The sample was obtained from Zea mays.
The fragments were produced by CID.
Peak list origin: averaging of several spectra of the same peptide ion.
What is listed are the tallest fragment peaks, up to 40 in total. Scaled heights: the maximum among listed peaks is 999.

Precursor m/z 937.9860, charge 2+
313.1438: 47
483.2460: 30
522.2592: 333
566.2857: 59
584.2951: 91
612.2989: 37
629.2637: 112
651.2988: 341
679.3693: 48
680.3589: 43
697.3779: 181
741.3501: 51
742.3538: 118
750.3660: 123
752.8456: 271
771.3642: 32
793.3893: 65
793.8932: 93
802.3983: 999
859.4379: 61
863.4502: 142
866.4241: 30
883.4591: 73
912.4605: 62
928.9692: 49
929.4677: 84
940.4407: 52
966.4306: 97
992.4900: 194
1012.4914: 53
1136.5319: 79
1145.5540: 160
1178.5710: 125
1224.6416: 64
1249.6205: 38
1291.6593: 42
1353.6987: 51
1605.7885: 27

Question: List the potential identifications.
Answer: {"TGIPNTLWELVEPYSR": "99%"}

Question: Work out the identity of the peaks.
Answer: {"y13(2+)": 802.3983, "y5": 651.2988, "y4": 522.2592, "y8": 992.4900, "b7": 697.3779, "y7": 863.4502, "y9": 1178.5710, "y6": 750.3660, "y13-NH3(2+)": 793.8932, "b6": 584.2951, "prec-NH3(2+)": 929.4677, "b8": 883.4591, "y13-H2O(2+)": 793.3893, "b11": 1224.6416, "b6-H2O": 566.2857, "b9": 1012.4914, "b12": 1353.6987, "internal-PNTLWE": 741.3501, "prec-H2O(2+)": 928.9692, "b7-H2O": 679.3693, "internal-PNT": 313.1438, "b7-NH3": 680.3589, "y10": 1291.6593, "internal-PNTLW": 612.2989, "b5": 483.2460, "b8-NH3": 866.4241}

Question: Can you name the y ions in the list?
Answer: y4, y5, y6, y7, y8, y9, y10 and y13.

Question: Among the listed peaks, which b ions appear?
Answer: b5, b6, b7, b8, b9, b11 and b12.